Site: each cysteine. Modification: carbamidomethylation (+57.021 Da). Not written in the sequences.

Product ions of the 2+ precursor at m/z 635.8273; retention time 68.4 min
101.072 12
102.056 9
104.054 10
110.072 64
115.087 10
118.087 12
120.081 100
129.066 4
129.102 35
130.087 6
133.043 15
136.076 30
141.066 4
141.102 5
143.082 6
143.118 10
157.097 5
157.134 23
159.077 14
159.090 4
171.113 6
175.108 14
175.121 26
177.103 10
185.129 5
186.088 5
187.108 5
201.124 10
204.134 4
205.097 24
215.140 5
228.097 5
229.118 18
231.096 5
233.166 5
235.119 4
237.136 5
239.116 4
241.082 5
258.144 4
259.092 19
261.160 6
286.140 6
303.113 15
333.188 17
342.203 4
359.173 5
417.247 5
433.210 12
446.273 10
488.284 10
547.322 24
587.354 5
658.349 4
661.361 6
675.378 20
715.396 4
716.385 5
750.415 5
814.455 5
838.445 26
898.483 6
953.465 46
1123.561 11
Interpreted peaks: 175.12 -> y1, 333.19 -> y3, 446.27 -> y4, 547.32 -> y5, 675.38 -> y6, 838.45 -> y7, 953.47 -> y8, 1123.56 -> y10, 205.10 -> b2, 433.21 -> b4, 658.35 -> y6-NH3, 177.10 -> a2, 141.07 -> internal SA-H2O, 143.12 -> internal GL-CO, 159.08 -> internal SA, 171.11 -> internal GL, 201.12 -> internal LS, 215.14 -> internal TL, 229.12 -> internal LD, 286.14 -> internal GLD, 101.07 -> Q immonium, 120.08 -> F immonium, 136.08 -> Y immonium
Suggested sequence: FGLDYQTLSAR [almost certain]
Modifications: none
Formula: C57H87N15O18
Intensity explained: 54%
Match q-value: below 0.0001
Taxon: Paracoccus denitrificans
Observed mass: 1269.640 Da
Order not shown by the fragments: S9-A10

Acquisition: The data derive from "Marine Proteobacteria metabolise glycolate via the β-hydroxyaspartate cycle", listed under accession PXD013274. This one is from Paracoccus denitrificans PD1222. Recorded for this sample: strain: PD1222; material: cells; time: mid-exponential phase; extract: SDS lysate, tryptic peptides (SP3). The sample was digested using trypsin. Which instrument? Q Exactive.